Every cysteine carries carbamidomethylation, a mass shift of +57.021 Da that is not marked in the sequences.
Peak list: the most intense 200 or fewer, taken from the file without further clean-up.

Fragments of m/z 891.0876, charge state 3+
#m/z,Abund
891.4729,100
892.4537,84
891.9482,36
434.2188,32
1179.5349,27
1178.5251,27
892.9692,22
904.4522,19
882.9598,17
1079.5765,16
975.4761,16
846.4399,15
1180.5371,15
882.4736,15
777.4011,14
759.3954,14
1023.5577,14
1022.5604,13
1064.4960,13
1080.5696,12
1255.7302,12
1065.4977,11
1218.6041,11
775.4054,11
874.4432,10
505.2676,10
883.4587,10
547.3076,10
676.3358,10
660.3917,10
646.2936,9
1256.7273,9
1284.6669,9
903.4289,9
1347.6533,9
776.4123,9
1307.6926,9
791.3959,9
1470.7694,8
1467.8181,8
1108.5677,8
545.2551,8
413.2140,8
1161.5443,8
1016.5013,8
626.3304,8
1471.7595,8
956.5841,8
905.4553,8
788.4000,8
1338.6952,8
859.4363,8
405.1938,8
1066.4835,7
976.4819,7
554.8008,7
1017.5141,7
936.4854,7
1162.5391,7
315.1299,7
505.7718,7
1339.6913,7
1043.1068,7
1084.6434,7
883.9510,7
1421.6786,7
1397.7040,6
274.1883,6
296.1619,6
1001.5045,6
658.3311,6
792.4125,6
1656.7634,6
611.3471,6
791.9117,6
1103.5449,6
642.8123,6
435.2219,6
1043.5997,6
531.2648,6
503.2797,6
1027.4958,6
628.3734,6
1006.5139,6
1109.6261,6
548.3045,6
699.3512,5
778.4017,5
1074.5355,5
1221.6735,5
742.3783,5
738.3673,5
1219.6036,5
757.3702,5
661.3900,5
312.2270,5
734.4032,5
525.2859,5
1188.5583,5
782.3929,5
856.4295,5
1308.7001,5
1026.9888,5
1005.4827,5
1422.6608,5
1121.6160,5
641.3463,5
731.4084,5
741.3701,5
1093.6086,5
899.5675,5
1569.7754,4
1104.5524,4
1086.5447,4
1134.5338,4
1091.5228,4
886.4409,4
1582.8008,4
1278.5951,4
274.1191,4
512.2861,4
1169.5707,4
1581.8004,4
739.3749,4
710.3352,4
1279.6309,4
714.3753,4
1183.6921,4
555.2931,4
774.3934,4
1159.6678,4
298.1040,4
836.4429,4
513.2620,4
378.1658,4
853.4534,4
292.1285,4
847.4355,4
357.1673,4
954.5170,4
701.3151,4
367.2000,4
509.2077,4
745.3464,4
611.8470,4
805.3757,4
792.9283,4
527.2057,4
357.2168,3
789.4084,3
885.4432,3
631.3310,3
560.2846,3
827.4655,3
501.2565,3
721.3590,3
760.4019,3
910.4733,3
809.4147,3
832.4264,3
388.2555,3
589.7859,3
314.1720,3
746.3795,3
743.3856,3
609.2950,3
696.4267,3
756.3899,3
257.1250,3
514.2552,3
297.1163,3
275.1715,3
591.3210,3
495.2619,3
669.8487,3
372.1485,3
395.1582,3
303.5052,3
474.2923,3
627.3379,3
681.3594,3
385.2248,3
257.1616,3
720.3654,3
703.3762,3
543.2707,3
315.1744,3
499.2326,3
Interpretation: EIAAQQDFISFGSVNCEDLICVR
Confidence: firm
Mods: only the fixed ones | Elemental formula: C114H179N31O39S2 | Calculated mass: 2670.2418 Da | Precursor mass error: -0.3 ppm | Matched intensity: 18% | Cleavages seen: 14 of 22
Fragment matches: 257.1616 (y2-NH3) | 274.1191 (int SFG-H2O) | 274.1883 (y2) | 292.1285 (int SFG) | 296.1619 (b3-H2O) | 314.1720 (b3) | 367.2000 (b4-H2O) | 434.2188 (y3) | 435.2219 (y3 M+1) | 495.2619 (b5-H2O) | 513.2620 (b5) | 547.3076 (y4) | 660.3917 (y5) | 661.3900 (y5 M+1) | 775.4054 (y6) | 776.4123 (y6 M+1) | 886.4409 (y7-H2O) | 903.4289 (b8) | 904.4522 (y7) | 905.4553 (y7 M+1) | 1016.5013 (b9) | 1064.4960 (y8) | 1065.4977 (y8 M+1) | 1103.5449 (b10) | 1104.5524 (b10 M+1) | 1178.5251 (y9) | 1179.5349 (y20^2) | 1421.6786 (y12)

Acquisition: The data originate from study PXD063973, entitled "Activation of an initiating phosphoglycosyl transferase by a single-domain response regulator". Derived from Myxococcus xanthus DK 1622. The proteins had been digested by trypsin. Fragment spectra were generated by HCD and measured on Orbitrap Exploris 480.